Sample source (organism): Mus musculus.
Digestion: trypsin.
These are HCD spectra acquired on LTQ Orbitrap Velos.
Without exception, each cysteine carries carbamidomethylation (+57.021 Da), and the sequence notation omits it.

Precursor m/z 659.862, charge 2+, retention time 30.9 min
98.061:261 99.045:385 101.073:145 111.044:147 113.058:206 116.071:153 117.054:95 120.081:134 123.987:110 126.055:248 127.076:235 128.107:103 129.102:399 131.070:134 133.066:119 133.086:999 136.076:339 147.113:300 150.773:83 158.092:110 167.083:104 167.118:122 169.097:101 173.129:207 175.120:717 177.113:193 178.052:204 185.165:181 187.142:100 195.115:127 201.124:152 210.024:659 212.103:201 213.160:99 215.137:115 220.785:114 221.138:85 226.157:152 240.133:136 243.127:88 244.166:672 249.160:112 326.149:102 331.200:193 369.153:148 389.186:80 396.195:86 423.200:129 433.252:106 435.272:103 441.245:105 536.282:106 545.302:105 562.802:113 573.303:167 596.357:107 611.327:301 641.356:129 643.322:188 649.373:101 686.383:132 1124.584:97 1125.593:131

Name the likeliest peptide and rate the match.
PPPNNLLNQSPK
Certainty: 0.99

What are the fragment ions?
y(1) (147.113) | y(2) (244.166) | y(3) (331.200) | y(5) (573.303) | y(6) (686.383) | y(10) (1124.584) | y(10)²⁺ (562.802) | y(11)²⁺ (611.327) | b(2) (195.115) | y(1)-H2O (129.102) | y(2)-H2O (226.157) | y(4)-H2O (441.245) | b(4)-NH3 (389.186) | a(2) (167.118) | y(10) iso1 (1125.593)